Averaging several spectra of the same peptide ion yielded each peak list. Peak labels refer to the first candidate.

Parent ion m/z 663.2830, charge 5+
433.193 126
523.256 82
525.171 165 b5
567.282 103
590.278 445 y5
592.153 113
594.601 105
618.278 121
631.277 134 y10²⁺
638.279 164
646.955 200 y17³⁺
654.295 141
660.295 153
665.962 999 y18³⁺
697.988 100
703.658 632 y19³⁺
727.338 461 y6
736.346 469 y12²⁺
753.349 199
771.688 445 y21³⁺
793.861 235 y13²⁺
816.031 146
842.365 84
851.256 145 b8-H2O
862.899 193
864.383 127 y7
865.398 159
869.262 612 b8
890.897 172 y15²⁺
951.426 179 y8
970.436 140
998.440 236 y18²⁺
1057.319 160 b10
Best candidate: GGYSC[+57.0215]NN[+0.9840]DMGFLGSAGHDPLFYSHHSNVDR
How sure: 50%
Could also be: GGYSC[+57.0215]N[+0.9840]NDMGFLGSAGHDPLFYSHHSNVDR (confidence 50%)
The fragments leave the site open.

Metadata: The specimen is from Zea mays. Fragmentation used: CID.